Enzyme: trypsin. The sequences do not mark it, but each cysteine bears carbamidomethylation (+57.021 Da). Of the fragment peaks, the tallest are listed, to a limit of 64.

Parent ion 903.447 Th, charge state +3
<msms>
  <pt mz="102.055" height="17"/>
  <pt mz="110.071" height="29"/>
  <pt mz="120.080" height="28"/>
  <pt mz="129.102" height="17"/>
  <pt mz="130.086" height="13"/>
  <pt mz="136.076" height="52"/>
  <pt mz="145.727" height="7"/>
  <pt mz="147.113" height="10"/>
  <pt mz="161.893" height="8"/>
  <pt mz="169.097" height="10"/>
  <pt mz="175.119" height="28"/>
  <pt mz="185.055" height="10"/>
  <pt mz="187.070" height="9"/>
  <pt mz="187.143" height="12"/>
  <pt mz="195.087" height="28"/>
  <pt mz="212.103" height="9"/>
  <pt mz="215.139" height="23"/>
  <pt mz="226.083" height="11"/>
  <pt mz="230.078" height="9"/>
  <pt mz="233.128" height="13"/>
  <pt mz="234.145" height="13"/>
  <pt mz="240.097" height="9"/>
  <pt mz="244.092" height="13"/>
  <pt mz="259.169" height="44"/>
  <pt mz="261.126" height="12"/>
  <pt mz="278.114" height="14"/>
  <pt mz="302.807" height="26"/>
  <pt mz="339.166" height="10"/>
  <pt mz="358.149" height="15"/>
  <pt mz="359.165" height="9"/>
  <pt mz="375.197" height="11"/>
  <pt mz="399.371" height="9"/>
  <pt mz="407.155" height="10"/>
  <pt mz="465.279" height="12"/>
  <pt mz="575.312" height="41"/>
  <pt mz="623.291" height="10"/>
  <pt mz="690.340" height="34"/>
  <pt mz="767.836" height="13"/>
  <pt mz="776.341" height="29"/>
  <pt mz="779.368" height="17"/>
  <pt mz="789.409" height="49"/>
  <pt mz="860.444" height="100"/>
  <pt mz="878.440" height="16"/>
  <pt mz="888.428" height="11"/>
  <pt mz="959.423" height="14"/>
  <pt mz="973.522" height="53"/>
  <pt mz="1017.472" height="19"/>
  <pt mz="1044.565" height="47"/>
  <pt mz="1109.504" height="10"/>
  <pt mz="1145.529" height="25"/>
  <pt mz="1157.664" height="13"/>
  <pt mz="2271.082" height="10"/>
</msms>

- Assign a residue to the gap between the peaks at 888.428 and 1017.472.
  The spacing of 129.044 matches glutamate (E), whose residue mass is 129.043.

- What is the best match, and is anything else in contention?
  TLHLM[Oxidation]FEEQYNELALAVDSIAER
Certainty: very strong

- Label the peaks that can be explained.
  imm. E (102.055), imm. H (110.071), imm. F (120.080), imm. Y (136.076), y1 (175.119), a2 (187.143), b2 (215.139), int. NE-H2O (226.083), int. NE (244.092), int. LM[Oxidation] (261.126), int. YN (278.114), y3 (375.197), int. YNE (407.155), b4 (465.279), y5 (575.312), y6 (690.340), b12-NH3++ (767.836), b12++ (776.341), y7 (789.409), y8 (860.444), b7 (888.428), y9 (973.522), b8 (1017.472), y10 (1044.565), b9 (1145.529)

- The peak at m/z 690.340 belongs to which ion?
  At m/z 690.340 the ion is y6, which denotes the last 6 residues (DSIAER), charge 1+.

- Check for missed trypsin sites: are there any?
  Zero missed sites.

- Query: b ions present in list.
  b2, b4, b7, b8, b9 and b12.